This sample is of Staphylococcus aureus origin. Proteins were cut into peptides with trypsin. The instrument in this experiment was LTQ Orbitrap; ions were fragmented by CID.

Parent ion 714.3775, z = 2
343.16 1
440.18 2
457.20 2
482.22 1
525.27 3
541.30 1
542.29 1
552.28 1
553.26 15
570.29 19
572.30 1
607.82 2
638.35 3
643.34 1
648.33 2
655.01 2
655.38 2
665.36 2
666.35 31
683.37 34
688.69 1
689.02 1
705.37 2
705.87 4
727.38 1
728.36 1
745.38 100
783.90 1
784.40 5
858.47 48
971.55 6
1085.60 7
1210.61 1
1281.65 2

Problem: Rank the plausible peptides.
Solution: AAAENIIPNSTGAAK (confident)

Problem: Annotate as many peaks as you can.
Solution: 745.38 is y8; 858.47 is y9; 683.37 is b7; 666.35 is b7-NH3; 570.29 is b6; 553.26 is b6-NH3; 1085.60 is y11; 971.55 is y10; 705.87 is precursor-NH3++; 705.37 is precursor-H2O++; 655.38 is a7; 648.33 is y7; 440.18 is b5-NH3; 665.36 is b7-H2O; 1281.65 is b14; 457.20 is b5; 607.82 is y12++; 643.34 is y13++; 1210.61 is b13; 542.29 is a6; 552.28 is b6-H2O; 343.16 is b4; 728.36 is y8-NH3; 727.38 is y8-H2O

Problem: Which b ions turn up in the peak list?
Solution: b4, b5, b6, b7, b13 and b14.

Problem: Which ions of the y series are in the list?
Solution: y7, y8, y9, y10, y11, y12 and y13.

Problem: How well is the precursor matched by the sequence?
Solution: Computed m/z 714.3781, giving -0.8 ppm error.